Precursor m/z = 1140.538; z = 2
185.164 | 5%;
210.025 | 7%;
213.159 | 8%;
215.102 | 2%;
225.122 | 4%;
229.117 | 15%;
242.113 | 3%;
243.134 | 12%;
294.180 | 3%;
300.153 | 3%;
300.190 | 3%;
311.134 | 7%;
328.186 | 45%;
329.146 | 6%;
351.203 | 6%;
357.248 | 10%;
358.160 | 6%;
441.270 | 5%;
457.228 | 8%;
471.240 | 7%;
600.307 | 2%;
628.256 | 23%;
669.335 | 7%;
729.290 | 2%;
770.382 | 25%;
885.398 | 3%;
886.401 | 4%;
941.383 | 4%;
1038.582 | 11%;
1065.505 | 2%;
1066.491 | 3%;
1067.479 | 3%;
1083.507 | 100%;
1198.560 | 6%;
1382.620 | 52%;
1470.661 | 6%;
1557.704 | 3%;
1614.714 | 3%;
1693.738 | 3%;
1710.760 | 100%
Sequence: LDVLEPGSSPSDPTDTGNFGFK
Match probability: 0.99
Calculated mass: 2279.0594 Da
Explained intensity: 79%
Bonds covered: 10 of 21
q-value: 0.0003
Protein: Gasdermin-A (GSDMA, Q96QA5)
Precursor neutral mass: 2279.061 Da
Cleavage: one end was not made by the enzyme
Residues the ladder does not order: L1-D2, P6-S9, P10-D12, P13-D15, G17-F19, F21-K22
Annotation: internal VL-CO 185.164, internal VL 213.159, internal DV 215.102, internal LE-H2O 225.122, b2 229.117, internal PGS 242.113, internal LE 243.134, y2 294.180, a3 300.190, b3 328.186, internal PGSS 329.146, y3 351.203, b4 441.270, internal DVLE 457.228, y6 669.335, y7 770.382, y10-H2O 1065.505, y10-NH3 1066.491, y10 1083.507, y13 1382.620, y17-NH3 1693.738, y17 1710.760

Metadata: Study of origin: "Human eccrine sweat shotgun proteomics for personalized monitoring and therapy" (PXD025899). Organism: Homo sapiens. The sample: material: eccrine sweat; clinical group: healthy. Enzyme: trypsin. The instrument in this experiment was Q Exactive Plus. Fragments with a clear isotope pattern were recalculated as singly charged ions.